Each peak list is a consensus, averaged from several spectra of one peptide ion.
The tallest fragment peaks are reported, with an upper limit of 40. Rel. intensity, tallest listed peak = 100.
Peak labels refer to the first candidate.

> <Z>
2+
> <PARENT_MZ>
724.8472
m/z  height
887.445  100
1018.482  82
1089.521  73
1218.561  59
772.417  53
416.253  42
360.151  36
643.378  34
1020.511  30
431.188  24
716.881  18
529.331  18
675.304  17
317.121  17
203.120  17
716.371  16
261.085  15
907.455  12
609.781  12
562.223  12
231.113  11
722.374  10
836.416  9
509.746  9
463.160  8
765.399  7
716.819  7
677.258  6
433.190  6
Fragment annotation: 416.253 = y4 | 529.331 = y5 | 643.378 = y6 | 772.417 = y7 | 887.445 = y8 | 1018.482 = y9 | 509.746 = y9(2+) | 1089.521 = y10 | 1218.561 = y11 | 609.781 = y11(2+) | 675.304 = y12(2+) | 231.113 = b2 | 360.151 = b3 | 431.188 = b4 | 562.223 = b5 | 677.258 = b6 | 203.120 = a2 | 261.085 = internal ME | 463.160 = internal MEAM
Peptide candidates: {"VMEAMDENLGLAR": "almost certain"}
Modified residues: none | Chemical formula: C59H101N17O21S2 | Theoretical neutral mass: 1447.6799 Da | Intensity explained: 83% | Backbone bonds with an ion: 9 of 12 | Residues the ladder does not order: G10-R13

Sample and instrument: Sample organism: Zea mays. Tandem mass spectra were obtained by CID.